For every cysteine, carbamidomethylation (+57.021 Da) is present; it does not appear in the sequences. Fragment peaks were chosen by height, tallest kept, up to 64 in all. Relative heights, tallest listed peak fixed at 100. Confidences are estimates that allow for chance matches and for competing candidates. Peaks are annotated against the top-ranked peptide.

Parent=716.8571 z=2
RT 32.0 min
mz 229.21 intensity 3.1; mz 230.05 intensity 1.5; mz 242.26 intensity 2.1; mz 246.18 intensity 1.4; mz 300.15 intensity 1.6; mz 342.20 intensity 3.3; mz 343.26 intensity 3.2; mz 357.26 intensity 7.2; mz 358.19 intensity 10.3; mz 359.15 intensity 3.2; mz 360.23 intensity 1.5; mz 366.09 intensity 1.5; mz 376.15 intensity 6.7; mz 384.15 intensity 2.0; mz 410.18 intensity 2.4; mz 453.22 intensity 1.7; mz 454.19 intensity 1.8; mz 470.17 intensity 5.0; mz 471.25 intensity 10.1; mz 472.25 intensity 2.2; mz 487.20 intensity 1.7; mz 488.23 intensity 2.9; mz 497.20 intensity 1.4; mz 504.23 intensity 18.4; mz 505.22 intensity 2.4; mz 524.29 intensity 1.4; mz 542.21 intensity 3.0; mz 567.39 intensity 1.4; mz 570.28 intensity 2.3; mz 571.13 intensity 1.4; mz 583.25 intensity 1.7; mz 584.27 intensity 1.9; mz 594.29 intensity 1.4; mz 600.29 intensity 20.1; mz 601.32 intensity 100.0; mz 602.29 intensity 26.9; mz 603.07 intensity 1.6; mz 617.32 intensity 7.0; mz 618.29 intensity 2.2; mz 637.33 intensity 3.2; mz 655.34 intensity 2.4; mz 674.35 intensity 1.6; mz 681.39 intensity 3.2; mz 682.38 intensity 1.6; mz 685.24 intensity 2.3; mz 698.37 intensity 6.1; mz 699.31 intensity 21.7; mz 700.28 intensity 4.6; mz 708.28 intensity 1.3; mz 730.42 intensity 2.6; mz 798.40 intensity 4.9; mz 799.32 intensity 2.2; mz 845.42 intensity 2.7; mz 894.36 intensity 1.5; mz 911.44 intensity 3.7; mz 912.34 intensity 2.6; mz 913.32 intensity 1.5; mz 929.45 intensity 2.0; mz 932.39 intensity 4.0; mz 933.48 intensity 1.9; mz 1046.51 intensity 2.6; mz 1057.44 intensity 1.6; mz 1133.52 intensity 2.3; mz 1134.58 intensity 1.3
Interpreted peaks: y(3) = 376.15 | y(4) = 504.23 | y(5) = 617.32 | y(6) = 730.42 | y(7) = 845.42 | y(8) = 932.39 | y(9) = 1046.51 | y(10) = 1133.52 | b(2) = 229.21 | b(9) = 929.45 | y(3)-H2O = 358.19 | y(5)-NH3 = 600.29 | b(6)-H2O = 570.28 | b(7)-H2O = 685.24 | b(8)-H2O = 798.40 | b(9)-H2O = 911.44 | y(4)+i = 505.22 | y(5)+i = 618.29 | y(8)+i = 933.48 | y(10)+i = 1134.58
Proposed peptides:
1. EVASNSDLIQSNR (confidence 99%)
Modified residues: none
Calculated mass: 1431.6954 Da
Mass error: +3.0 ppm
Intensity explained: 29%
Cleavages seen: 9 of 12
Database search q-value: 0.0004
Observed mass: 1431.700 Da
Order taken from the database: E1-V2, S11-R13

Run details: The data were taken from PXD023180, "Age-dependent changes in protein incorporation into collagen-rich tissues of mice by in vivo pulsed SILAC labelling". Organism: Mus musculus. The peptides result from digestion with trypsin. The spectra were recorded with CID fragmentation. Fragment masses are of low resolution, good to about 0.5 m/z.